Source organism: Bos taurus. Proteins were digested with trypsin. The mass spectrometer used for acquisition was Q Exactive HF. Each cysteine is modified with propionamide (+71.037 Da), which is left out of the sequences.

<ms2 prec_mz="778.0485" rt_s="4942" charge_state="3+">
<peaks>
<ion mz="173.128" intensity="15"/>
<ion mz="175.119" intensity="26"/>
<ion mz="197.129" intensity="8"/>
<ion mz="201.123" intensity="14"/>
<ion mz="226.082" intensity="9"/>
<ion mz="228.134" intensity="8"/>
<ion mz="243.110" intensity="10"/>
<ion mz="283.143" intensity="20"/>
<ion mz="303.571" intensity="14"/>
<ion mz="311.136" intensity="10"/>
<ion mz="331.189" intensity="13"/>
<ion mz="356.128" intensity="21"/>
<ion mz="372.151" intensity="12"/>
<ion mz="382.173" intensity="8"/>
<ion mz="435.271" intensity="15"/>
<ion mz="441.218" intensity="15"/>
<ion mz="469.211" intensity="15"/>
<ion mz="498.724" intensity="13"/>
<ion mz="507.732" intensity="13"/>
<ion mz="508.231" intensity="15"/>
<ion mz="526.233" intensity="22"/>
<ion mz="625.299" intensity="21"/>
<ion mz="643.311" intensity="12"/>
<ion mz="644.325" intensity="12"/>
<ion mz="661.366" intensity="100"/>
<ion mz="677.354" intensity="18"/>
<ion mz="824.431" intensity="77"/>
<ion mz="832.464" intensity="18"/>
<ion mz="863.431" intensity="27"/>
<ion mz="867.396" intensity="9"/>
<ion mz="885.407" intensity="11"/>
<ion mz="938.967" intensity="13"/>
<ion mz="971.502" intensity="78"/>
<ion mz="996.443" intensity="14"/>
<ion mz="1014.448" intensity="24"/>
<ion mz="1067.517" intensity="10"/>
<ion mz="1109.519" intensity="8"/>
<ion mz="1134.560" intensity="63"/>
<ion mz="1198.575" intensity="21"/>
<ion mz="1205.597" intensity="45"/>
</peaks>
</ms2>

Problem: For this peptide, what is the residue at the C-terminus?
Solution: Arginine, written R.

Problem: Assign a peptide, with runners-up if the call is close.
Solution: EPM[+15.9949]IGVNQELAYFYPELFR
Probability correct: 99%

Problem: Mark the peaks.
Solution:
y1 +R 175.119
y3 +LF 435.271
y5 +PE 661.366
y5^2 331.189
y6 +Y 824.431
y7 +F 971.502
y8 +Y 1134.560
y9 +A 1205.597
b6 643.311
b8 +NQ 885.407
b9 +E 1014.448
b11 +LA 1198.575
b3-H2O 356.128
b4-H2O 469.211
b5-H2O 526.233
b6-H2O 625.299
b8-H2O 867.396
b9-H2O 996.443
b10-H2O 1109.519
int NQ 243.110
int YF-CO 283.143
int YF 311.136
int NQE 372.151
int AYF 382.173

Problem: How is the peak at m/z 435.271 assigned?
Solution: That's y3 at m/z 435.271, in other words the last 3 residues (LFR), charge 1+.

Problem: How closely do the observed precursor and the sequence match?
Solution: The expected m/z is 778.0488, making the error -0.4 ppm.